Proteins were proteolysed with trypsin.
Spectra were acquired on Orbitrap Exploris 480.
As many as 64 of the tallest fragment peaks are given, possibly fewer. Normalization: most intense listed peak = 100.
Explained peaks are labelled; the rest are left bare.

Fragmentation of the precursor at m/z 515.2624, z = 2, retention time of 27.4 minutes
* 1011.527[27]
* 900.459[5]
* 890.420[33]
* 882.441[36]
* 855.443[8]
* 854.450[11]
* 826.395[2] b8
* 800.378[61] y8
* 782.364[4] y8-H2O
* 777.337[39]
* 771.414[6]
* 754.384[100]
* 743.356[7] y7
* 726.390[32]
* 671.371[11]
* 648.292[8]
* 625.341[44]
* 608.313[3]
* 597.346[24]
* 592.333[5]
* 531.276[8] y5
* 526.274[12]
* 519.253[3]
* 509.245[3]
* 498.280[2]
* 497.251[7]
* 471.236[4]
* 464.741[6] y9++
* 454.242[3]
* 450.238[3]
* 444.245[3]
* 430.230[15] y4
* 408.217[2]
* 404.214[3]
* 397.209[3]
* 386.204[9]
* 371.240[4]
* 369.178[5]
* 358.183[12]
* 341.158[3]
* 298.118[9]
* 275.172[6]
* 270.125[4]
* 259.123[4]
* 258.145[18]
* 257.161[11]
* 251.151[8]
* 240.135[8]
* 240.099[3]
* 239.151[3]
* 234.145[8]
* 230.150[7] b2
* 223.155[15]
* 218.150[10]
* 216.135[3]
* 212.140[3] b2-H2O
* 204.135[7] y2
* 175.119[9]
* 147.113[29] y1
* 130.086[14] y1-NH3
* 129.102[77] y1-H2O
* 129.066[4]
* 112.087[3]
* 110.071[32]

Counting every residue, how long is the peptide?
10 residues long.

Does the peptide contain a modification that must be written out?
No, nothing to report.

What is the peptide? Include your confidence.
TKGPDTPEGK [high, 99%]
Looks chimeric with: HLEEESQR (2+), giving y1 175.119, b2 251.151, y4 519.253, y5 648.292, y6 777.337, y7 890.420